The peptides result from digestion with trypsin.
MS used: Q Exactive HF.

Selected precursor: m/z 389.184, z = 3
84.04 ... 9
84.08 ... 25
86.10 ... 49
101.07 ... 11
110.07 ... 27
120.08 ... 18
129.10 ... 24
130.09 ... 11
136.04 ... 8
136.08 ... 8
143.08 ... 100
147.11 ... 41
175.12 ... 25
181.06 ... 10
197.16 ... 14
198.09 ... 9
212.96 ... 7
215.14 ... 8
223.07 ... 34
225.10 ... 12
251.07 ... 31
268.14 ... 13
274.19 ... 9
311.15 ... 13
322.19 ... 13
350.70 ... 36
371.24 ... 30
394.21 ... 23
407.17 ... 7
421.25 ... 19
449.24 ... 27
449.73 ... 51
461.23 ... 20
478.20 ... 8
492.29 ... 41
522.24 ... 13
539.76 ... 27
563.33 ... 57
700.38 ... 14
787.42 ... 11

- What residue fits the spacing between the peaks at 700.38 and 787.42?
  Delta = 87.04; match: serine (S) (residue mass 87.03).

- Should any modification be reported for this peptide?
  Affirmative: dioxidation on M2.

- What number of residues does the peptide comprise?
  10 amino acid residues.

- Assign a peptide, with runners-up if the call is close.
  SM(+31.99)QSHAAVFR, 90%

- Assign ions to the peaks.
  {"84.04": "imm(Q-NH3)", "101.07": "imm(Q)", "110.07": "imm(H)", "120.08": "imm(F)", "143.08": "int AA", "175.12": "y1", "223.07": "a2", "225.10": "int SH", "251.07": "b2", "322.19": "y2", "350.70": "y6(2+)", "394.21": "y7(2+)", "421.25": "y3", "449.24": "y8-H2O(2+)", "449.73": "y8-NH3(2+)", "492.29": "y4", "539.76": "y9(2+)", "563.33": "y5", "700.38": "y6", "787.42": "y7"}

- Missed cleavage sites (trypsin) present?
  Missed sites: 0.

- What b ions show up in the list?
  b2.